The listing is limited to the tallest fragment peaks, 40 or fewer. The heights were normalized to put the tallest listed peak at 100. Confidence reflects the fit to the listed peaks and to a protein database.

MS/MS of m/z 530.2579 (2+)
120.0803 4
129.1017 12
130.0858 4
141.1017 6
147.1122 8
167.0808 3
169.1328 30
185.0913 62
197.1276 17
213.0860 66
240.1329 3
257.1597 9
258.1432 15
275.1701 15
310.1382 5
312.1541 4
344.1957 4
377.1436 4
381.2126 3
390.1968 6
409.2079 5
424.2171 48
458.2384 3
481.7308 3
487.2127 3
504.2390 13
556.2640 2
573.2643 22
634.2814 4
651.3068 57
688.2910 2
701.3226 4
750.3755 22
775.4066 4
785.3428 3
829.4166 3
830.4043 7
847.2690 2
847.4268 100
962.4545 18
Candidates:
1) PDPVFNDQK - 99%
Elemental formula: C47H70N12O16 | Error: -1.9 ppm | Bonds covered: 8 of 8 | Observed mass: 1058.501 Da | Specificity: one end was not made by the enzyme | Order not fixed by the main ion series: none
Fragment assignments:
120.0803 4 imm F
129.1017 12 y1-18
130.0858 4 y1-17
141.1017 6 ?
147.1122 8 y1
167.0808 3 ?
169.1328 30 internal-PV-28
185.0913 62 a2
197.1276 17 internal-PV
213.0860 66 b2
240.1329 3 ?
257.1597 9 y2-18
258.1432 15 y2-17
275.1701 15 y2
310.1382 5 b3
312.1541 4 internal-DPV
344.1957 4 internal-PVF
377.1436 4 internal-FND
381.2126 3 a4
390.1968 6 y3
409.2079 5 b4
424.2171 48 y7(2+)
458.2384 3 internal-PVFN
481.7308 3 y8(2+)
487.2127 3 y4-17
504.2390 13 y4
556.2640 2 ?
573.2643 22 internal-PVFND
634.2814 4 y5-17
651.3068 57 y5
688.2910 2 ?
701.3226 4 internal-PVFNDQ
750.3755 22 y6
775.4066 4 ?
785.3428 3 b7
829.4166 3 y7-18
830.4043 7 y7-17
847.2690 2 ?
847.4268 100 y7
962.4545 18 y8

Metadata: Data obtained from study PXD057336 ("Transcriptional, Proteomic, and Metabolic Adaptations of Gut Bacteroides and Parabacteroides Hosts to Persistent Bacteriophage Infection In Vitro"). Protease used: trypsin. Run on Orbitrap Exploris 480, fragmented with HCD.